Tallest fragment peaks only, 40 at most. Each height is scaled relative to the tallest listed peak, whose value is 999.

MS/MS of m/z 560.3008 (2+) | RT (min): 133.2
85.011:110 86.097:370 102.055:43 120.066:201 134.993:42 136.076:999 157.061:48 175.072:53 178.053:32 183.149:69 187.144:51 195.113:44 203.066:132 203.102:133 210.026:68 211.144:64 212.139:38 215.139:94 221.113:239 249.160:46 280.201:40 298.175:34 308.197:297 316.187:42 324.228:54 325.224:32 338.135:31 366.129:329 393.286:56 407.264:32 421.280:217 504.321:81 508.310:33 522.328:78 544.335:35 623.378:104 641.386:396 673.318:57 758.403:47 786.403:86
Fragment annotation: 120.066 = y1 +T | 221.113 = y2 +T | 544.335 = y5 +PIL | 641.386 = y6 +P | 203.066 = b2 +SD | 366.129 = b3 +Y | 673.318 = b6 +LPP | 786.403 = b7 +I | 102.055 = y1-H2O | 203.102 = y2-H2O | 316.187 = y3-H2O | 623.378 = y6-H2O | 175.072 = a2 | 338.135 = a3 | 758.403 = a7 | 183.149 = internal LP-CO | 187.144 = internal LT-CO | 195.113 = internal PP | 211.144 = internal LP | 215.139 = internal LT | 308.197 = internal LPP | 324.228 = internal PIL | 421.280 = internal LPPI | 522.328 = internal PPILT | 86.097 = L/I immonium | 136.076 = Y immonium
Candidates, best first:
1. SDYLPPILTT | almost certain
PTMs: none; Chemical formula: C52H82N10O17; Explained intensity: 86%

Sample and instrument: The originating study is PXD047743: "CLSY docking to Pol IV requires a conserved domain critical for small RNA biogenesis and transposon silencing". The sample was taken from Arabidopsis thaliana. Experimental condition: material: flowers, immunoprecipitated. The protease here was trypsin. Note that the instrument was Q Exactive.